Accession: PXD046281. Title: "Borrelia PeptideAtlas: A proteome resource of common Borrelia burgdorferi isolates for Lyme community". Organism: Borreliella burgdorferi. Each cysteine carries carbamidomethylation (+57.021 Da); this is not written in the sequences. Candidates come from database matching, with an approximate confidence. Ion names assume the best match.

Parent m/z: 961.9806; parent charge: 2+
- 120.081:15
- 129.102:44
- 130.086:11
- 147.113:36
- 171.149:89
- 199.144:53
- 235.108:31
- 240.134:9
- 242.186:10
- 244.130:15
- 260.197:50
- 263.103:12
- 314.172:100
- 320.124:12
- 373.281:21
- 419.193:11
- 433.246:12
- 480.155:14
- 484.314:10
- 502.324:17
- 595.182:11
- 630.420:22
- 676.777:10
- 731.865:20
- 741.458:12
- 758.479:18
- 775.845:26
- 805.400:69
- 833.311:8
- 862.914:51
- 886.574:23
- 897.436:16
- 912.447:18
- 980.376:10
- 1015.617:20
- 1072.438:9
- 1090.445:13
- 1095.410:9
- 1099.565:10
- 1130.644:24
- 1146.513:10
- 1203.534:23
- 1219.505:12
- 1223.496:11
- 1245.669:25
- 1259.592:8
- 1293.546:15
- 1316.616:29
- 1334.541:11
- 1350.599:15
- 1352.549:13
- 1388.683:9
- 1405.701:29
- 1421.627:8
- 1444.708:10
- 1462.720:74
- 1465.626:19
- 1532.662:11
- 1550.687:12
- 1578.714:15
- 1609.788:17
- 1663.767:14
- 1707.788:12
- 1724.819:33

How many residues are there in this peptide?
Its length is 16 residues.

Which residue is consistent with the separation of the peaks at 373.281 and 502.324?
The spacing comes out at 129.043. That corresponds to glutamate (E), residue mass 129.043.

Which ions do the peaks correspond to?
314.172 [b3], 171.149 [a2], 1462.720 [y12], 805.400 [y13²⁺], 199.144 [b2], 862.914 [y14²⁺], 260.197 [y2], 129.102 [y1-H2O], 147.113 [y1], 1724.819 [y14], 235.108 [internal DF-CO], 1405.701 [y11], 775.845 [b13²⁺], 1245.669 [y10], 1130.644 [y9], 886.574 [y7], 630.420 [y5], 373.281 [y3], 731.865 [y12²⁺], 1015.617 [y8], 912.447 [y15²⁺], 758.479 [y6], 1609.788 [y13], 502.324 [y4], 120.081 [immonium F], 1293.546 [b11], 1663.767 [b14], 480.155 [internal DFGC], 320.124 [internal DFG], 1550.687 [b13], 741.458 [y6-NH3], 1707.788 [y14-NH3], 263.103 [internal DF], 1532.662 [b13-H2O], 130.086 [y1-NH3], 419.193 [internal VDFG], 484.314 [y4-H2O], 242.186 [y2-H2O], 1444.708 [y12-H2O], 1388.683 [y11-NH3], 1421.627 [b12]

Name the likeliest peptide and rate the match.
VVDFGCDDEKQKEILK
ID confidence: 99%

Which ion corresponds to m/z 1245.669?
The peak at m/z 1245.669 is the ion y10, which here means the last 10 residues (DDEKQKEILK), charge 1+.

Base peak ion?
The peak at m/z 314.172 belongs to b3, i.e. the first 3 residues (VVD), charge 1+.

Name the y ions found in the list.
y1, y2, y3, y4, y5, y6, y7, y8, y9, y10, y11, y12, y13, y14 and y15.